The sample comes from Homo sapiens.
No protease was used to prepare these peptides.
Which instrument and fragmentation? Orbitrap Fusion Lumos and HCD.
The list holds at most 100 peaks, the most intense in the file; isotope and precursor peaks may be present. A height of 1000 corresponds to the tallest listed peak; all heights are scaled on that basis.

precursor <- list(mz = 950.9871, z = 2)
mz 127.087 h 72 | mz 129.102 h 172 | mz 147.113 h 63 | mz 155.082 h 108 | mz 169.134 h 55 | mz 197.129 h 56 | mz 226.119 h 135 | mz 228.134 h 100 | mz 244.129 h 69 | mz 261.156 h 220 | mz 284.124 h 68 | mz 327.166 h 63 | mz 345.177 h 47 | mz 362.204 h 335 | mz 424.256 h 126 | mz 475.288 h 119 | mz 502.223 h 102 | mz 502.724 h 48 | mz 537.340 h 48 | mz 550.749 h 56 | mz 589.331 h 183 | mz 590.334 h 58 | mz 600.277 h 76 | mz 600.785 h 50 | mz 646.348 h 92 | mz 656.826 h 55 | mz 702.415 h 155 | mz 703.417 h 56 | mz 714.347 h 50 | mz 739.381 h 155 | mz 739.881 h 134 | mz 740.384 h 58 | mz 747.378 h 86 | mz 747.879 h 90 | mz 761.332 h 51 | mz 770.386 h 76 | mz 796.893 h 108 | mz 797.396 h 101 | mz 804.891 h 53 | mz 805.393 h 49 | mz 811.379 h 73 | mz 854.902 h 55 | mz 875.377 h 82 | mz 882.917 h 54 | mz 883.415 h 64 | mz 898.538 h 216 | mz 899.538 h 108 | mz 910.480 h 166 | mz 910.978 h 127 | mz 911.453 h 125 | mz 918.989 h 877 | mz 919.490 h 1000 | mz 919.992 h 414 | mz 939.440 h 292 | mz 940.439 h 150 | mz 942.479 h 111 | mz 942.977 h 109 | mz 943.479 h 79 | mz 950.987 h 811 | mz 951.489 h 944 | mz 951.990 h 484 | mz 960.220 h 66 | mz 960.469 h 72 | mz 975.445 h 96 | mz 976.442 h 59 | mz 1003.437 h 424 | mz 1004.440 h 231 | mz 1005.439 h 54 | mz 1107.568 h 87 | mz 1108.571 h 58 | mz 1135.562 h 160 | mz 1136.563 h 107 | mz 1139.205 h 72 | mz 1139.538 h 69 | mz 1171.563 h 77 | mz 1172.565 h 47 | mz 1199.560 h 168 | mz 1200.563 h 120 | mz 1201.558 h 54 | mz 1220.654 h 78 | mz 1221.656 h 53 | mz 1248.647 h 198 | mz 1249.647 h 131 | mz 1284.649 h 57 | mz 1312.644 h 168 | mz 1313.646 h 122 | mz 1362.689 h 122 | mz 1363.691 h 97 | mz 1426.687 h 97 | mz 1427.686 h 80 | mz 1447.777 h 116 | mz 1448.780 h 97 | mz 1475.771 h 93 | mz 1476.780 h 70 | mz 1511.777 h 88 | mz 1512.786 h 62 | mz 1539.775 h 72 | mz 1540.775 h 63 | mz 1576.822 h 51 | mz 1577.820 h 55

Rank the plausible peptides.
SM[+15.9949]ANRGQNQPVLNITNK
Estimated confidence: 0.99

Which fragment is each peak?
129.102 y1-H2O, 147.113 y1, 244.129 y2-NH3, 261.156 y2, 345.177 y3-NH3, 362.204 y3, 424.256 internal-PVLN, 475.288 y4, 502.223 b9++, 502.724 b9++ isotope, 537.340 internal-PVLNI, 550.749 b10++, 589.331 y5, 590.334 y5 isotope, 600.277 b11++, 600.785 b11++ isotope, 656.826 b12++, 702.415 y6, 703.417 y6 isotope, 761.332 b7, 770.386 b14++, 811.379 b8-CH4SO, 875.377 b8, 898.538 y8, 899.538 y8 isotope, 918.989 precursor-CH4SO++, 919.490 precursor-CH4SO++ isotope, 919.992 precursor-CH4SO++ 2nd isotope, 939.440 b9-CH4SO, 940.439 b9-CH4SO isotope, 942.479 precursor-NH3++, 942.977 precursor-NH3++ isotope, 943.479 precursor-NH3++ 2nd isotope, 950.987 precursor++, 951.489 precursor++ isotope, 951.990 precursor++ 2nd isotope, 975.445 a9, 976.442 a9 isotope, 1003.437 b9, 1004.440 b9 isotope, 1005.439 b9 2nd isotope, 1135.562 b11-CH4SO, 1136.563 b11-CH4SO isotope, 1171.563 a11, 1172.565 a11 isotope, 1199.560 b11, 1200.563 b11 isotope, 1201.558 b11 2nd isotope, 1248.647 b12-CH4SO, 1249.647 b12-CH4SO isotope, 1284.649 a12, 1312.644 b12, 1313.646 b12 isotope, 1362.689 b13-CH4SO, 1363.691 b13-CH4SO isotope, 1426.687 b13, 1427.686 b13 isotope, 1475.771 b14-CH4SO, 1476.780 b14-CH4SO isotope, 1511.777 a14, 1512.786 a14 isotope, 1539.775 b14, 1540.775 b14 isotope, 1576.822 b15-CH4SO, 1577.820 b15-CH4SO isotope

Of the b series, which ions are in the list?
b7, b8, b9, b10, b11, b12, b13 and b14.

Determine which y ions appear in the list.
y1, y2, y3, y4, y5, y6 and y8.

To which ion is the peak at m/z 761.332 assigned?
Assignment for m/z 761.332: b7, i.e. the first 7 residues (SMANRGQ), charge 1+.

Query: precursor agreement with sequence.
The computed m/z is 950.9865; the error is therefore +0.6 ppm.